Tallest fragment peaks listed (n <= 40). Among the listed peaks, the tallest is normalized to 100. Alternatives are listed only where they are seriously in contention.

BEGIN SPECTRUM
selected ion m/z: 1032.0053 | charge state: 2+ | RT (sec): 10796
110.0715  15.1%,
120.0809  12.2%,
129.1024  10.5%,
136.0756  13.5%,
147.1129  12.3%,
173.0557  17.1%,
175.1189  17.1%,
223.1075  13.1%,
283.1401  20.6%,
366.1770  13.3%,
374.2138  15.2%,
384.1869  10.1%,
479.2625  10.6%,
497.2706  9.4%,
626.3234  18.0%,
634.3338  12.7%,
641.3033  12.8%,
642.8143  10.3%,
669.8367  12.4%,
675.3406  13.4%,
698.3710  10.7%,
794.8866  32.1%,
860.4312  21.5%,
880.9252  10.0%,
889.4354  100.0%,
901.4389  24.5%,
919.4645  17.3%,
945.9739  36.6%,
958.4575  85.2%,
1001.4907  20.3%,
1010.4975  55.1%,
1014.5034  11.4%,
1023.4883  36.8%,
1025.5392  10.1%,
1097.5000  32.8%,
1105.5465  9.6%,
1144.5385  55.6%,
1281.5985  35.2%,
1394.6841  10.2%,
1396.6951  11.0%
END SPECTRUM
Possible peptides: {"[Carbamyl]-ELPGQTLHWGPEATEAAGR": "99%"}
Modifications: carbamylation on the N-terminus
Molecular formula: C89H135N27O30
Bond coverage: 10 of 18
From protein: Protein scribble homolog (SCRIB, Q14160)
Taxon: Homo sapiens
Neutral mass: 2061.996 Da
Matched peaks:
175.1189: y1
374.2138: y4
675.3406: y7
901.4389: y9
958.4575: y10
1144.5385: y11
1281.5985: y12
641.3033: y12²⁺
1394.6841: y13
889.4354: y17²⁺
945.9739: y18²⁺
173.0557: b1
919.4645: b8
1105.5465: b9
1023.4883: p-NH3²⁺
283.1401: PGQ internal
384.1869: PGQT internal
497.2706: PGQTL internal
634.3338: PGQTLH internal
110.0715: Imm-H

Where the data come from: Sample: Homo sapiens. Sample conditions: material: cell line; strain: KURAMOCHI. The proteins were cleaved with trypsin. Fragmentation method: HCD.